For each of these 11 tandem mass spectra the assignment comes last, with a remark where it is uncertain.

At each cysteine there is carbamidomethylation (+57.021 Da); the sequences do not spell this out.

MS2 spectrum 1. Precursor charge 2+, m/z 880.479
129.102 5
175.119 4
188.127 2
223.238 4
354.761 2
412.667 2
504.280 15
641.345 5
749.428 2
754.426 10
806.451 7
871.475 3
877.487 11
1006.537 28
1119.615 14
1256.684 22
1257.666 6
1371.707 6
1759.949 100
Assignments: 175.119 -> y1, 504.280 -> b4, 641.345 -> b5, 749.428 -> y6, 754.426 -> b6, 806.451 -> y7, 871.475 -> precursor-H2O 2+, 877.487 -> y8, 1006.537 -> y9, 1119.615 -> y10, 1256.684 -> y11, 1371.707 -> y12, 1759.949 -> precursor
Peptide matches:
1) KFLDHIEAGVVYVNR, probability 99%
Modified residues: none
From protein: L-glutamate gamma-semialdehyde dehydrogenase (rocA, A0A060HLX1)
Position in protein: 461-475

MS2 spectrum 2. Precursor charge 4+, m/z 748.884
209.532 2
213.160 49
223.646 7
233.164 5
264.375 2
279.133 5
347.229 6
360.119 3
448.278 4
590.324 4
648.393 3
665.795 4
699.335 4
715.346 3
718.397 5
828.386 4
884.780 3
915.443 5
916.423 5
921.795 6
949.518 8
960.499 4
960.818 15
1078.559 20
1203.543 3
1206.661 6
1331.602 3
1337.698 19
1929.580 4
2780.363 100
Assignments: 213.160 -> b2, 347.229 -> y3, 448.278 -> y4, 648.393 -> y6, 699.335 -> b14-NH3 2+, 949.518 -> y9, 1078.559 -> y10, 1206.661 -> y11, 1337.698 -> y12, 2780.363 -> y26
Peptide matches:
1) IVEAARAEAESESAQIMKEAETSLTSIK, probability 90%
Modified residues: none
From protein: Uncharacterized protein (NVIE_018270, A0A060HSE2)
Position in protein: 70-97

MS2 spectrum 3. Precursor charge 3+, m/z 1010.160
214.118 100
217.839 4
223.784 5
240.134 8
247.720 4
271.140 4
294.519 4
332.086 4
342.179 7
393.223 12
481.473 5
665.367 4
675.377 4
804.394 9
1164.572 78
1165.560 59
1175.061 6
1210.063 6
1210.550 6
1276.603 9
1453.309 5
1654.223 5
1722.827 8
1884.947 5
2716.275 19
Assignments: 214.118 -> b2, 271.140 -> int(NVG), 342.179 -> int(NVGA), 393.223 -> y3, 665.367 -> b8-NH3, 1164.572 -> y11, 2716.275 -> y26
Peptide matches:
1) VNVGAGLALDAYYDGEQKPATTSAQDFAR, probability 60%
2) something unlisted, probability 40%

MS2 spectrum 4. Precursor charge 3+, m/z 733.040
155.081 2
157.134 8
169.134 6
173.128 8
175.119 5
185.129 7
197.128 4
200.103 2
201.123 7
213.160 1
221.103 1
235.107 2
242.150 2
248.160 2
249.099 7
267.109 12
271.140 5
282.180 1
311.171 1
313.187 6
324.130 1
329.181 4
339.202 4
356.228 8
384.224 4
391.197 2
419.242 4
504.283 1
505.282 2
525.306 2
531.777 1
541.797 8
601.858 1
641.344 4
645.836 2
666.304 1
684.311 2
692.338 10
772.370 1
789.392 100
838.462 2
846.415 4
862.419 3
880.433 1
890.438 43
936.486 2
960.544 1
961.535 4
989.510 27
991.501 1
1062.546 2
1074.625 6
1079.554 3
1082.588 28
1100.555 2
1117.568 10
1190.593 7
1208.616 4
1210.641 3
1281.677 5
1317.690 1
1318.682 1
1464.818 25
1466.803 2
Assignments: 155.081 -> int(PG), 169.134 -> int(PV-CO), 173.128 -> int(SL-CO), 175.119 -> y1, 197.128 -> int(PV), 201.123 -> int(SL), 242.150 -> int(LQ), 249.099 -> b2-H2O, 267.109 -> b2, 311.171 -> int(SLQ-H2O), 324.130 -> b3, 329.181 -> int(SLQ), 419.242 -> y3, 525.306 -> int(PVSLQ), 531.777 -> b10-H2O 2+, 666.304 -> b6-H2O, 684.311 -> b6, 692.338 -> y6, 772.370 -> y7-NH3, 789.392 -> y7, 862.419 -> b8-H2O, 880.433 -> b8, 890.438 -> y8, 989.510 -> y9, 1062.546 -> b10-H2O, 1117.568 -> y10, 1190.593 -> b11-H2O, 1208.616 -> b11, 1317.690 -> y12, 1318.682 -> y12 iso1
Peptide matches:
1) EHGMKTPVSLQVTPGSEMIR, probability 99%
Modified residues: none
From protein: Aconitate hydratase (aco, A0A060HP07)
Position in protein: 387-406

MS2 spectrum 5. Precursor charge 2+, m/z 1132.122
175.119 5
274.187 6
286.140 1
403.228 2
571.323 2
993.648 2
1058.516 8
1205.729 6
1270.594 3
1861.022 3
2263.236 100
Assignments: 175.119 -> y1, 274.187 -> y2, 286.140 -> b3, 403.228 -> y3, 993.648 -> b9, 1058.516 -> y8, 1205.729 -> b11, 1270.594 -> y10, 1861.022 -> b16, 2263.236 -> precursor
Peptide matches:
1) AVDILLLVRPDYTIYDEVR, probability 90%
Modified residues: none
From protein: Putative PilT domain protein/Type II secretion system protein E (NVIE_007780, A0A060HP73)
Position in protein: 320-338

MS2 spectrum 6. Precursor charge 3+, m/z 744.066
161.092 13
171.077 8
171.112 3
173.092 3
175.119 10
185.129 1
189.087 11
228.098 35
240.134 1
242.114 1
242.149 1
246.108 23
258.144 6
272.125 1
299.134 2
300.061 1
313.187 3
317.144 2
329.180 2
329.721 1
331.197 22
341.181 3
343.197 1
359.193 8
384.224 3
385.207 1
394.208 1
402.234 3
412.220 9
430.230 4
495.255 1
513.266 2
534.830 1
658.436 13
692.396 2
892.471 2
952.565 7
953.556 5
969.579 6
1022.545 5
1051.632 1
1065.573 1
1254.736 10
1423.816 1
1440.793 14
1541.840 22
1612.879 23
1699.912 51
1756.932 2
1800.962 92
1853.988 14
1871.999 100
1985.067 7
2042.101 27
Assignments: 161.092 -> a2, 171.077 -> b2-H2O, 171.112 -> int(GL), 173.092 -> int(AT), 175.119 -> y1, 185.129 -> int(LA), 189.087 -> b2, 228.098 -> b3-H2O, 240.134 -> int(SGL-H2O), 242.149 -> int(GLA), 246.108 -> b3, 258.144 -> int(SGL), 317.144 -> int(SATG), 329.180 -> int(SGLA), 329.721 -> y5 2+, 331.197 -> a4, 341.181 -> b4-H2O, 343.197 -> int(GLAT), 359.193 -> b4, 402.234 -> a5, 412.220 -> b5-H2O, 430.230 -> b5, 513.266 -> b6-H2O, 534.830 -> y9 2+, 658.436 -> y5, 692.396 -> y11 2+, 892.471 -> y16-NH3 2+, 952.565 -> y8-NH3, 969.579 -> y8, 1051.632 -> y9-NH3, 1254.736 -> y10, 1440.793 -> y12, 1541.840 -> y13, 1612.879 -> y14, 1699.912 -> y15, 1800.962 -> y16, 1853.988 -> y17-H2O, 1871.999 -> y17, 1985.067 -> y18, 2042.101 -> y19
Peptide matches:
1) TSGLATSATGEWVPVDRLTLR, probability 99%
Modified residues: none
From protein: Putative FAD-dependent pyridine nucleotide-disulfide oxidoreductase (Sulfide:quinone oxidoreductase-like) (NVIE_018490, A0A060HRF5)
Position in protein: 272-292

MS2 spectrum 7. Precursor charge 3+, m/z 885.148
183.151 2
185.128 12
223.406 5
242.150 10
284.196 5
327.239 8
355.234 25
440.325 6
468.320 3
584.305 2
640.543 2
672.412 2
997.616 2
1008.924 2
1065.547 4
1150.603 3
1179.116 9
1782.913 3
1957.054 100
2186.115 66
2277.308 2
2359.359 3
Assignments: 185.128 -> b2, 242.150 -> int(ALG), 284.196 -> int(LGI), 327.239 -> a4, 355.234 -> b4, 440.325 -> a5, 468.320 -> b5, 672.412 -> y5, 1957.054 -> y17, 2186.115 -> y20
Peptide matches:
1) LALGIGGDPINGTNLIEAFDLIRDR, probability 60%
2) something unlisted, probability 40%

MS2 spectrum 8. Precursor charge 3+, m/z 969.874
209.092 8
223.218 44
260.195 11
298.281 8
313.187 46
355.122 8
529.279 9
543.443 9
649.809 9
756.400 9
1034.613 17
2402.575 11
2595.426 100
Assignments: 260.195 -> y2, 313.187 -> b3, 529.279 -> int(PGFGAV), 2595.426 -> y24
Peptide matches:
1) AIQPGFGAVNIEDIESPKVLEIVEVLK, probability 60%
2) something unlisted, probability 40%

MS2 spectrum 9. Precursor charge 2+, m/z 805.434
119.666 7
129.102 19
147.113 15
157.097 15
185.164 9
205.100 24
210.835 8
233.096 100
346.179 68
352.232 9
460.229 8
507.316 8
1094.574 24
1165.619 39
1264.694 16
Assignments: 129.102 -> y1-H2O, 147.113 -> y1, 205.100 -> a2, 233.096 -> b2, 346.179 -> b3, 1094.574 -> y11, 1165.619 -> y12, 1264.694 -> y13
Peptide matches:
1) TMLVASGGYLDVAGKK, probability 90%
Modified residues: none
From protein: Glutamyl-tRNA(Gln) amidotransferase subunit E (gatE, A0A060HG15)
Position in protein: 145-160

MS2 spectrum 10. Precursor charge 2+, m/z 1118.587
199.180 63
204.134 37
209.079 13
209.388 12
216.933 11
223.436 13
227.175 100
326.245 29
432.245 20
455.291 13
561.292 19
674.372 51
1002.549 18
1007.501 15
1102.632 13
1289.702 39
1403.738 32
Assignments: 199.180 -> a2, 204.134 -> y2, 227.175 -> b2, 326.245 -> b3, 432.245 -> y4, 455.291 -> b4, 561.292 -> y5, 674.372 -> y6, 1002.549 -> y9, 1289.702 -> y12, 1403.738 -> y13
Peptide matches:
1) LIVESYQNSTVNTILEDIGK, probability 99%
Modified residues: none
From protein: Uncharacterized protein (NVIE_1575, A0A060HGR1)
Position in protein: 7-26

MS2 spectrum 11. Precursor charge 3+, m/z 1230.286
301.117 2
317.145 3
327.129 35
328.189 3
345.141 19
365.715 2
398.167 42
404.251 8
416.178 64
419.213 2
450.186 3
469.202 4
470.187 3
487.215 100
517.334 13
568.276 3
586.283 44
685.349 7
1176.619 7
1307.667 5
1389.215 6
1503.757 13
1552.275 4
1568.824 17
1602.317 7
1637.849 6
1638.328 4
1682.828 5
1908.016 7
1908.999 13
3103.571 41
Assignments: 317.145 -> a3, 327.129 -> b3-H2O, 328.189 -> int(VVE), 345.141 -> b3, 398.167 -> b4-H2O, 404.251 -> y3, 416.178 -> b4, 469.202 -> b5-H2O, 470.187 -> b5-NH3, 487.215 -> b5, 517.334 -> y4, 568.276 -> b6-H2O, 586.283 -> b6, 685.349 -> b7, 1552.275 -> y27 2+, 1568.824 -> y14, 1908.016 -> y17, 3103.571 -> y27
Peptide matches:
1) (ac)-SNTAAVVEVYFDGLCLPKNPGGIACYAYVIKEK, probability 90%
Modified residues: acetylation on the N-terminus
From protein: Ribonuclease H (rnhA, A0A060HFR3)
Position in protein: 2-34

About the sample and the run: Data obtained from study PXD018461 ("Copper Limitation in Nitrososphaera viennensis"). The material is from Nitrososphaera viennensis EN76. Proteins were digested with trypsin. MS used: Q Exactive Plus. Multiply charged fragments may be listed at their singly charged m/z, since the data were charge-deconvoluted.